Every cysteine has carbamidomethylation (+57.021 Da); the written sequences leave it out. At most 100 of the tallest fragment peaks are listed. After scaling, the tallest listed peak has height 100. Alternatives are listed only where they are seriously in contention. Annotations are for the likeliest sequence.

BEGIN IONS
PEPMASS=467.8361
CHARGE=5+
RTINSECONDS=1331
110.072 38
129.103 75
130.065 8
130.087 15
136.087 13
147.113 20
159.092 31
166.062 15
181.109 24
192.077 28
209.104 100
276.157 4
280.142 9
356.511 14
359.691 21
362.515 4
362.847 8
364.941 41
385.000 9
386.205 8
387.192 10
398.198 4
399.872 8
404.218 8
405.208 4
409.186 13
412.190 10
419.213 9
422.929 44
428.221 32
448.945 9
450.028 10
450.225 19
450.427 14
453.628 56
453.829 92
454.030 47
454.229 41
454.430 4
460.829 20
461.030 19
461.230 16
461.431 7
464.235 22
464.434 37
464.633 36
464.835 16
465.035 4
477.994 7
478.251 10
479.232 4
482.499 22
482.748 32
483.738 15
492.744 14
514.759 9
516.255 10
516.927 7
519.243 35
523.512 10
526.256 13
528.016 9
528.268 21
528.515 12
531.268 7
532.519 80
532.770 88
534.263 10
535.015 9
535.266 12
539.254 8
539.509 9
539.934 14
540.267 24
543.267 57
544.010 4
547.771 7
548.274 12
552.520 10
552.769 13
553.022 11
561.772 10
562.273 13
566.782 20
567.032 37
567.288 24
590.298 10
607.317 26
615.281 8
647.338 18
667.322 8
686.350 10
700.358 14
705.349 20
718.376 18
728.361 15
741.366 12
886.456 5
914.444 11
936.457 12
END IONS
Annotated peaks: y1 147.113, y2 276.157, y3 404.218, y4 519.243, y5 647.338, y6 718.376, y6++ 359.691, y7++ 428.221, y8++ 492.744, y9++ 543.267, y9+++ 362.515, y10++ 607.317, y10+++ 405.208, y11++ 700.358, y18^5 453.628, b2 209.104, b3 280.142, b4 409.186, b7++ 412.190, b8 936.457, b9++ 561.772, b13+++ 539.934, y1-H2O 129.103, y1-NH3 130.087, y3-H2O 386.205, y3-NH3 387.192, y7-H2O++ 419.213, y8-H2O++ 483.738, y9-H2O++ 534.263, b9-H2O++ 552.769, a2 181.109, p-H2O^5 464.235, p-NH3^5 464.434, immonium H 110.072, immonium W 159.092, y18^5 isotope 453.829, y18^5 2nd isotope 454.030, y18^5 3rd isotope 454.229, p-NH3^5 isotope 464.633, p-NH3^5 2nd isotope 464.835, p-NH3^5 3rd isotope 465.035, b13+++ isotope 540.267, b9++ isotope 562.273
Potential peptides:
* AHAEERELWKTEHAKDQEK - 99%
PTMs: none
Elemental formula: C100H155N31O34
Monoisotopic mass: 2334.1353 Da
Precursor mass error: +3.8 ppm
Source protein: Coiled-coil domain-containing protein 91 (CCDC91, Q7Z6B0)
Protein's organism: Homo sapiens
Precursor neutral mass: 2334.144 Da
Residues whose order the peaks leave open: E5-E7

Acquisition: Taxon: Homo sapiens. Digest: trypsin. Ions fragmented via HCD.